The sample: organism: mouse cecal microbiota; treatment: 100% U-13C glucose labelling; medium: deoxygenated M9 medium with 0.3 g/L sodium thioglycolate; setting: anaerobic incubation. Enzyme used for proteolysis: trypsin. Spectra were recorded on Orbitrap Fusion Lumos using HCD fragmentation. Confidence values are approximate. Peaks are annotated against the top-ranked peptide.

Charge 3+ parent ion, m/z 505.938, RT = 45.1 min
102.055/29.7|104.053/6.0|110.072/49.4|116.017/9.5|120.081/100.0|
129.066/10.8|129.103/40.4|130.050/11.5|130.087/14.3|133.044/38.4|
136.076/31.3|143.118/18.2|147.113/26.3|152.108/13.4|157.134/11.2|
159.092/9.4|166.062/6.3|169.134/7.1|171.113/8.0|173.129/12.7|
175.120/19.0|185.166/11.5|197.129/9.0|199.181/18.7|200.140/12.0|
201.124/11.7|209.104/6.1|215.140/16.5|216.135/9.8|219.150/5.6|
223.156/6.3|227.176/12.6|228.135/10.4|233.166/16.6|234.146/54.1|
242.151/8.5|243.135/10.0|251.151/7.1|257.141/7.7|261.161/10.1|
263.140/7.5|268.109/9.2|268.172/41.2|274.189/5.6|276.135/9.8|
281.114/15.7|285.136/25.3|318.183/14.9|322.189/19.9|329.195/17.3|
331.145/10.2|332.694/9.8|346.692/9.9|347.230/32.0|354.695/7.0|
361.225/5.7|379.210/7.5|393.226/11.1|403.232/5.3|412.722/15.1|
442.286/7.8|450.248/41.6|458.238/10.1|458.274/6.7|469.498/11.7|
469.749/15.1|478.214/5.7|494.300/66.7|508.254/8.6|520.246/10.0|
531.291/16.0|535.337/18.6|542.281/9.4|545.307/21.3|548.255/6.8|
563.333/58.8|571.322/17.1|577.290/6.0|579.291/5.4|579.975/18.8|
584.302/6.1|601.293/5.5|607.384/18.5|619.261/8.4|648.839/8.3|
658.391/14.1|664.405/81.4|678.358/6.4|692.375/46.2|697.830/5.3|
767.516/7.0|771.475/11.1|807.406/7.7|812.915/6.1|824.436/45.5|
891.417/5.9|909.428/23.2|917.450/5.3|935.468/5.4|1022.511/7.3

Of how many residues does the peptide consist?
It contains 14 residues.

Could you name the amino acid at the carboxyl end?
Lysine, i.e. K.

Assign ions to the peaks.
| m/z | ion |
|---|---|
| 147.113 | y1 |
| 234.146 | y2 |
| 347.230 | y3 |
| 494.300 | y4 |
| 607.384 | y5 |
| 664.405 | y6 |
| 824.436 | y7 |
| 412.722 | y7^2+ |
| 322.189 | b3 |
| 393.226 | b4 |
| 450.248 | b5 |
| 563.333 | b6 |
| 692.375 | b7 |
| 346.692 | b7^2+ |
| 909.428 | b9 |
| 1022.511 | b10 |
| 129.103 | y1-H2O |
| 130.087 | y1-NH3 |
| 216.135 | y2-H2O |
| 807.406 | y7-NH3 |
| 935.468 | y8-H2O |
| 891.417 | b9-H2O |
| 157.134 | a2 |
| 535.337 | a6 |
| 129.066 | int. AG |
| 143.118 | int. GL-CO |
| 171.113 | int. GL |
| 173.129 | int. LS-CO |
| 201.124 | int. LS |
| 209.104 | int. HA |
| 215.140 | int. LE-CO |
| 223.156 | int. IH-CO |
| 233.166 | int. LF-CO |
| 242.151 | int. AGL |
| 243.135 | int. LE |
| 251.151 | int. IH |
| 261.161 | int. LF |
| 318.183 | int. GLF |
| 331.145 | int. C(+57.02)GL |
| 379.210 | int. IHAG |
| 478.214 | int. C(+57.02)GLF |
| 102.055 | imm(E) |
| 110.072 | imm(H) |
| 120.081 | imm(F) |
| 133.044 | imm(C(cam)) |

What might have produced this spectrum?
AIHAGLEC(+57.02)GLFLSK (secure)